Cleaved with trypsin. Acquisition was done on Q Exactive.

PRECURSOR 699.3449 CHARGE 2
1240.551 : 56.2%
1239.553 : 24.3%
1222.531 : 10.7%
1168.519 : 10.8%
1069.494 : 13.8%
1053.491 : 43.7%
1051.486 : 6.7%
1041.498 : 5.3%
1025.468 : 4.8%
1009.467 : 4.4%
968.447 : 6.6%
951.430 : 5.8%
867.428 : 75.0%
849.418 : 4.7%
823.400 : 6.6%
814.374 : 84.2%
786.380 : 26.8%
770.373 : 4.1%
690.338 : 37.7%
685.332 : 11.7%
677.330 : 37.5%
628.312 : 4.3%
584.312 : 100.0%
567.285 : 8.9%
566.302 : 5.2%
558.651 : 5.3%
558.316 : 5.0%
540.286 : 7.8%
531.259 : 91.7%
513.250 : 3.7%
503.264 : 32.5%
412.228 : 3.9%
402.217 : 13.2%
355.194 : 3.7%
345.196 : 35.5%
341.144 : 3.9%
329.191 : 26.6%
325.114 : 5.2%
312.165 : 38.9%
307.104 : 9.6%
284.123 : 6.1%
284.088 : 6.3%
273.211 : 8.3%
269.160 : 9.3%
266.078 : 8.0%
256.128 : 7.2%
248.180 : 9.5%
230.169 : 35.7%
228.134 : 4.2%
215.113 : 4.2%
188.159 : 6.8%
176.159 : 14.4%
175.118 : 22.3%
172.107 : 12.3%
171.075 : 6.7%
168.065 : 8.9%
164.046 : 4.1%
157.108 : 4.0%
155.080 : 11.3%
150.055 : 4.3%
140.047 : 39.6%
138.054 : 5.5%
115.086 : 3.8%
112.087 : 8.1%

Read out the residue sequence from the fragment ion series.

The precursor ion (m/z 699.3449, charge 2+) has a neutral mass of 1396.675 Da.

Beginning at water plus a proton (19.018), read the y ions from the C-terminus:
y1 175.118: +156.100 = R
y3 329.191: +154.073 = perhaps G + P (order unknown)
y(n) 584.312: +255.121 = a gap (residues unknown)
y(n) 770.373: +186.061 = perhaps W, or A + D, or E + G (order unknown)
y(n) 867.428: +97.055 = P
y(n) 1053.491: +186.063 = perhaps W, or A + D, or E + G (order unknown)
Going from the last y ion to the whole peptide (MH+): 344.19 = D with the terminal +229.16

b ions, from the N-terminus, starting at a proton (1.007):
b1 345.196: +344.189 = D with the terminal +229.16
b2 402.217: +57.021 = G
b3 531.259: +129.042 = E
b4 628.312: +97.053 = P
b5 685.332: +57.020 = G
b6 814.374: +129.042 = E
b8 968.447: +154.073 = perhaps G + P (order unknown)
b9 1069.494: +101.047 = T
From: last b ion; to: whole peptide (MH+ - H2O); difference: 310.18 = a gap (residues unknown)

Together the steps give (+229.16)-DGEPGE[154.073 Da]T[154.073 Da]R, with each open stretch written as its mass.

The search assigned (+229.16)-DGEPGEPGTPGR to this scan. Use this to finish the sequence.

Gap 154.073 -> PG (154.074)
Gap 154.073 -> PG (154.074)
Calculated mass 1396.679 Da; observed 1396.675 Da.

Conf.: 99%
Ion assignments:
imm R-NH3 112.087
internal PG 155.080
y1-H2O 157.108
y1 175.118
y2-NH3 215.113
tag ion 230.169
internal PGT 256.128
internal GEP 284.123
y3-NH3 312.165
y3 329.191
internal GEPG 341.144
b1 345.196
b2 402.217
y4-H2O 412.228
a3 503.264
b3-H2O 513.250
b3 531.259
y6-H2O 566.302
y6-NH3 567.285
y6 584.312
b4 628.312
b5 685.332
prec-H2O(2+) 690.338
y8 770.373
a6 786.380
b6 814.374
y9-H2O 849.418
y9 867.428
b8 968.447
a9 1041.498
b9-H2O 1051.486
y11 1053.491
b9 1069.494